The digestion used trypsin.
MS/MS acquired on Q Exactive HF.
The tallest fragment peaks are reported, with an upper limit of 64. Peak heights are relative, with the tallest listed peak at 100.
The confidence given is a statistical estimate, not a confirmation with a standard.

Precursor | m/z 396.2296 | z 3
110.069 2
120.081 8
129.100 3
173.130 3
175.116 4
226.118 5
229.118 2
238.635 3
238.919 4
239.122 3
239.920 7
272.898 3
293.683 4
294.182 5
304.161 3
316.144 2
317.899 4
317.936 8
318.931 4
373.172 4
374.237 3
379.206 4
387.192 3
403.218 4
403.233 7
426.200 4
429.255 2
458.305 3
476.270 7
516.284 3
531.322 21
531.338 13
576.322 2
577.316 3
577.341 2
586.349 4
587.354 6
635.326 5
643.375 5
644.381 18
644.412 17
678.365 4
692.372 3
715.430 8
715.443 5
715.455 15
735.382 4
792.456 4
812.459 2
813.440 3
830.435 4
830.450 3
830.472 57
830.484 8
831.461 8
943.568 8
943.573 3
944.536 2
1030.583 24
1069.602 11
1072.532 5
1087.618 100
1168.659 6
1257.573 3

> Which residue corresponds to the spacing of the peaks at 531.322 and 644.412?
That is a gap of 113.090, so it matches leucine or isoleucine (L/I) (residue mass 113.084).

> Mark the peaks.
a2 at 129.10; y1 at 175.12; b3-18 at 226.12; int. ID at 229.12; y2 at 304.16; int. GSID at 373.17; y3 at 403.23; y4 at 531.32; y5 at 644.41; y6 at 715.44; y7-18 at 812.46; y7-17 at 813.44; y7 at 830.47; y8 at 943.57; y9 at 1030.58; y10-18 at 1069.60; y10 at 1087.62

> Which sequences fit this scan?
VGSIDAIKVER
Confidence: 99%
Other possibilities: none

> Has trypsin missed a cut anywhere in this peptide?
1: after K8.

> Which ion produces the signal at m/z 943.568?
Peak at m/z 943.568, assigned y8: the last 8 residues (IDAIKVER), charge 1+.

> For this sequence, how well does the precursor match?
Against the calculated m/z of 396.2312, the error is -4.0 ppm.

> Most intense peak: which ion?
The identity of the m/z 1087.618 peak is y10: the last 10 residues (GSIDAIKVER), charge 1+.